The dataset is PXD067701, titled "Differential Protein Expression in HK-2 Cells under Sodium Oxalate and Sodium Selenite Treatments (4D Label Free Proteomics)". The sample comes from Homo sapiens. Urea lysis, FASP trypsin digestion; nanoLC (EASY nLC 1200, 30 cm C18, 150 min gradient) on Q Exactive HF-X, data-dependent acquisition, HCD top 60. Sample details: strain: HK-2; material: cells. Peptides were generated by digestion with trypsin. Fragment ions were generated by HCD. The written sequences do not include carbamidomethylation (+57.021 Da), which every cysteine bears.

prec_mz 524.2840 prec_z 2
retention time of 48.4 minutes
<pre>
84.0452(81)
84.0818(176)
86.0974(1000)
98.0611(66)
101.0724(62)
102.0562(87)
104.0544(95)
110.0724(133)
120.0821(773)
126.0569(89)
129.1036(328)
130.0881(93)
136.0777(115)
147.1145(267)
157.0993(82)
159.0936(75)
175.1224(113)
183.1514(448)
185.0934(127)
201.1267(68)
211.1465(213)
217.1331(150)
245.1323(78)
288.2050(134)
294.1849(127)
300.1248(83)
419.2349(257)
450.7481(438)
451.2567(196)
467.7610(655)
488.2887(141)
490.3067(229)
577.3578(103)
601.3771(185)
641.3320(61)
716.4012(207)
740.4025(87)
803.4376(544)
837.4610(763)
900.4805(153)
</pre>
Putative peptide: FPSDLAELR
ID confidence: 99%
Calculated monoisotopic mass: 1046.5397 Da | Mass error: +13.1 ppm | Share of listed intensity explained: 48% | Source protein: Transmembrane protein 41A (TMEM41A, Q96HV5) | Precursor neutral mass: 1046.553 Da | Order taken from the database: A6-E7
Annotation: immonium L/I 86.0974 | immonium F 120.0821 | y7 803.4376 | y8^2 450.7481 | y6 716.4012 | y5 601.3771 | y8 900.4805 | a2 217.1331 | y4 488.2887 | y2 288.2050 | PS internal 185.0934 | y1 175.1224 | immonium E 102.0562 | PSD internal 300.1248 | PS-CO internal 157.0993 | immonium E-H2O 84.0452 | b2 245.1323